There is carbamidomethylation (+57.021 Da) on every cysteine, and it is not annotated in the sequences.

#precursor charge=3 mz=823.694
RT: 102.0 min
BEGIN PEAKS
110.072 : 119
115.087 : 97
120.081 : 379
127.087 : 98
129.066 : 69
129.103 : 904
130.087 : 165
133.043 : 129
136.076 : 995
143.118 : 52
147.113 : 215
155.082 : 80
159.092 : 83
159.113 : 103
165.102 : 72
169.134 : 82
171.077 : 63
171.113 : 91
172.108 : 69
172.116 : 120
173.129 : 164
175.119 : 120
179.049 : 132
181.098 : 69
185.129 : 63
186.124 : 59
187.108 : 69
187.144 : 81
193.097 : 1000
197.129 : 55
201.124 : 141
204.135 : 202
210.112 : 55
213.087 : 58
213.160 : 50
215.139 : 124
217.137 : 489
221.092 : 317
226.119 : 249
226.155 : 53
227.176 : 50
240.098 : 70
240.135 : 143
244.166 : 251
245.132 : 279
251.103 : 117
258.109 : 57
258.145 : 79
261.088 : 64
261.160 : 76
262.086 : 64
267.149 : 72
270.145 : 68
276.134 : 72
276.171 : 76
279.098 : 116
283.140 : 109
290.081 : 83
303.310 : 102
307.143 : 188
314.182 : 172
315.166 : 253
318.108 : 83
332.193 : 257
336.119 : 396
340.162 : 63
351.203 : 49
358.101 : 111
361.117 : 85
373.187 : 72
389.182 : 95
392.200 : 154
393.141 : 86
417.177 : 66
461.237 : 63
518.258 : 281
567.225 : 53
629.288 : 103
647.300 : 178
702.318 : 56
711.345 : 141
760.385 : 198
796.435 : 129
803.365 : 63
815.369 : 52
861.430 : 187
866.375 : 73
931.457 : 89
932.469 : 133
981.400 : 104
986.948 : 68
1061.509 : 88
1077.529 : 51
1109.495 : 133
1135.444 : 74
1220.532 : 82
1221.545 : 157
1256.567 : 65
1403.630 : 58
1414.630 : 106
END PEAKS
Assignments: 147.11 y1, 204.14 y2, 332.19 y3, 461.24 y4, 518.26 y5, 647.30 y6, 760.39 y7, 861.43 y8, 932.47 y9, 1061.51 y10, 1221.55 y11, 221.09 b2, 358.10 b3, 1135.44 b10, 129.10 y1-H2O, 130.09 y1-NH3, 186.12 y2-H2O, 187.11 y2-NH3, 314.18 y3-H2O, 315.17 y3-NH3, 629.29 y6-H2O, 193.10 a2, 283.14 GPQ internal, 361.12 CEA internal, 373.19 PQF internal, 120.08 immonium F, 133.04 immonium C(cam), 136.08 immonium Y
ID: GYDYGPQFQGICEATLEGEQGK and a sodium ion in place of a proton (+21.982 Da), position not fixed by the fragments (good)
From protein: Fatty acid synthase (Fasn, P19096)
Measured neutral mass: 2468.060 Da

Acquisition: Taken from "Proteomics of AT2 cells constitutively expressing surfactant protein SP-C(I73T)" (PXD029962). Sample: Mus musculus. Sample conditions: strain: C57BL/6J; material: isolated lung alveolar type 2 cells; genotype: Sftpc I73T knock-in (I73T/CreERT). The peptides come from proteins digested with trypsin. Spectra were acquired by HCD fragmentation; the instrument was Q Exactive HF.